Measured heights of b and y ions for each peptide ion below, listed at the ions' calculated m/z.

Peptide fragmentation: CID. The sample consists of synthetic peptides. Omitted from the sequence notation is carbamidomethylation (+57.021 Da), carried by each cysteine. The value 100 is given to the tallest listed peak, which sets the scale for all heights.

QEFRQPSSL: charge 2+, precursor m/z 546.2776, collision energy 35
219.134 [32.93] y2
258.108 [11.77] b2
306.166 [2.35] y3
393.698 [2.35] b6++
403.219 [100.00] y4
405.177 [7.06] b3
417.727 [4.71] y7++
437.214 [17.65] b7++
480.730 [34.11] b8++
482.248 [4.71] y8++
531.277 [14.12] y5
561.278 [10.59] b4
687.378 [20.00] y6
689.337 [36.47] b5
786.389 [1.18] b6
834.447 [36.47] y7
873.421 [17.65] b7
960.453 [1.18] b8

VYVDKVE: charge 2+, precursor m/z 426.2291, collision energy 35
148.060 [2.00] y1
263.139 [42.99] b2
362.207 [6.00] b3
375.224 [1.00] y3
376.695 [2.00] y6++
490.251 [14.00] y4
589.319 [100.00] y5
704.398 [3.00] b6
752.383 [6.00] y6

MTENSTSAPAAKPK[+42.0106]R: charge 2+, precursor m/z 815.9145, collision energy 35
345.224 [3.00] y2
405.253 [2.00] y7++
442.277 [49.00] y3
476.181 [2.00] b4
484.288 [3.00] y9++
534.812 [1.00] y10++
563.213 [3.00] b5
570.372 [17.00] y4
578.328 [3.00] y11++
635.349 [18.99] y12++
641.409 [10.00] y5
664.261 [1.00] b6
699.870 [10.00] y13++
712.446 [4.00] y6
750.394 [8.00] y14++
751.293 [4.00] b7
809.499 [100.00] y7
822.330 [1.00] b8
880.536 [23.00] y8
967.568 [25.00] y9
990.420 [1.00] b10
1061.457 [4.00] b11
1068.616 [15.00] y10
1155.648 [9.00] y11
1189.552 [4.00] b12
1269.691 [2.00] y12
1398.734 [1.00] y13
1456.710 [3.00] b14

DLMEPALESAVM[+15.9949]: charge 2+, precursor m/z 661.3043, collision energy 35
229.118 [4.00] b2
265.122 [6.00] y2
336.159 [7.00] y3
360.159 [11.00] b3
423.191 [41.99] y4
489.201 [56.98] b4
552.233 [66.02] y5
586.254 [14.00] b5
736.355 [6.00] y7
770.375 [68.99] b7
833.407 [100.00] y8
899.418 [58.01] b8
962.450 [16.00] y9
986.450 [8.00] b9
1057.487 [7.00] b10
1093.490 [7.00] y10
1156.555 [26.00] b11

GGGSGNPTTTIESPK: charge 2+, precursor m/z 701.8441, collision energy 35
244.166 [4.00] y2
259.104 [2.00] b4
316.125 [1.00] b5
331.198 [10.00] y3
430.168 [6.00] b6
460.240 [6.00] y4
487.264 [7.00] y9++
527.221 [2.00] b7
544.285 [2.00] y10++
572.796 [2.00] y11++
573.324 [6.00] y5
616.312 [4.00] y12++
628.269 [9.00] b8
644.823 [10.00] y13++
673.333 [5.00] y14++
674.372 [13.00] y6
729.316 [2.00] b9
775.420 [6.00] y7
830.364 [3.00] b10
876.467 [5.00] y8
943.448 [3.00] b11
973.520 [100.00] y9
1072.491 [6.00] b12
1087.563 [9.00] y10
1144.584 [6.00] y11
1159.523 [4.00] b13

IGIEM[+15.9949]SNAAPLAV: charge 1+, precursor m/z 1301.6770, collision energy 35
413.239 [1.00] b4
655.377 [4.00] y7
761.350 [2.00] b7
832.387 [14.00] b8
889.445 [2.00] y9
903.424 [100.00] b9
1000.477 [4.00] b10
1018.487 [4.00] y10
1113.561 [38.99] b11
1131.571 [3.00] y11
1184.598 [66.02] b12

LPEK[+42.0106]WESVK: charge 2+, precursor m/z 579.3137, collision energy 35
211.144 [2.00] b2
333.213 [7.00] y3
340.187 [2.00] b3
462.256 [4.00] y4
474.245 [1.00] y7++
510.292 [3.00] b4
522.772 [100.00] y8++
648.335 [11.00] y5
696.372 [2.00] b5
818.441 [7.00] y6
825.414 [6.00] b6
912.446 [1.00] b7
947.483 [13.00] y7
1011.515 [3.00] b8
1044.536 [5.00] y8

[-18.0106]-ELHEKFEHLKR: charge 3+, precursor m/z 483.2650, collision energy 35
175.119 [33.91] y1
208.653 [1.79] y3++
225.123 [3.57] b2
277.182 [66.09] y4++
303.214 [28.57] y2
341.703 [5.36] y5++
362.182 [64.30] b3
383.698 [5.36] b6++
415.238 [53.57] y6++
416.298 [74.98] y3
448.219 [8.93] b7++
491.225 [25.00] b4
516.749 [55.36] b8++
543.806 [100.00] y8++
553.357 [50.00] y4
573.291 [35.70] b9++
612.336 [14.29] y9++
619.320 [12.50] b5
637.338 [39.28] b10++
682.399 [17.85] y5
766.388 [8.93] b6
829.468 [19.64] y6
895.431 [17.85] b7
957.563 [1.79] y7
1032.490 [1.79] b8
1145.574 [5.36] b9

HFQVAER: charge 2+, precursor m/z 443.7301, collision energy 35
175.119 [10.00] y1
256.634 [31.01] b4++
285.135 [68.99] b2
292.153 [1.00] b5++
304.162 [3.00] y2
375.199 [16.00] y3
413.193 [7.00] b3
474.267 [21.00] y4
512.262 [7.00] b4
583.299 [7.00] b5
602.326 [100.00] y5
712.341 [10.00] b6
749.394 [62.01] y6

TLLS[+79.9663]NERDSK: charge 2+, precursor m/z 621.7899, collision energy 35
215.139 [28.00] b2
234.145 [100.00] y2
328.223 [10.00] b3
349.172 [7.00] y3
374.683 [1.00] y6++
447.708 [2.00] b7++
458.182 [10.00] y7++
495.221 [3.00] b4
505.273 [29.00] y4
514.724 [29.00] y8++
548.737 [3.00] b9++
571.266 [6.00] y9++
609.264 [4.00] b5
634.315 [6.00] y5
738.307 [4.00] b6
748.358 [27.00] y6
894.408 [10.00] b7
915.357 [23.00] y7
1009.435 [91.02] b8
1028.441 [12.00] y8
1096.467 [10.00] b9

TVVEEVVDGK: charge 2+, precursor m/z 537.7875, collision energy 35
201.123 [7.00] b2
204.134 [37.99] y2
300.192 [9.00] b3
323.674 [2.00] y6++
388.195 [7.00] y7++
429.234 [2.00] b4
437.729 [18.01] y8++
487.264 [2.00] y9++
646.341 [1.00] y6
775.383 [22.00] y7
871.441 [100.00] b8
874.452 [12.00] y8
928.462 [3.00] b9

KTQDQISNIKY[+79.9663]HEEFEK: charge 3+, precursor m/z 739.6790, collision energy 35
212.116 [1.00] y3++
230.150 [1.00] b2
276.155 [2.00] y2
341.158 [3.00] y5++
358.208 [5.00] b3
401.209 [3.00] b7++
409.688 [2.00] y6++
423.224 [8.00] y3
458.230 [1.00] b8++
473.235 [17.00] b4
514.772 [4.00] b9++
531.202 [3.00] y7++
552.266 [10.00] y4
578.820 [6.00] b10++
595.250 [12.00] y8++
601.294 [4.00] b5
651.792 [11.00] y9++
681.309 [18.01] y5
700.334 [16.00] b11++
708.813 [23.00] y10++
714.378 [12.00] b6
752.329 [8.00] y11++
768.864 [7.00] b12++
801.410 [6.00] b7
808.871 [10.00] y12++
818.368 [7.00] y6
833.385 [17.00] b13++
872.901 [8.00] y13++
897.907 [18.99] b14++
915.453 [7.00] b8
930.414 [21.00] y14++
971.441 [13.00] b15++
994.443 [5.00] y15++
1028.537 [13.00] b9
1035.962 [58.98] b16++
1044.967 [100.00] y16++
1061.398 [14.00] y7
1156.632 [2.00] b10
1189.493 [5.00] y8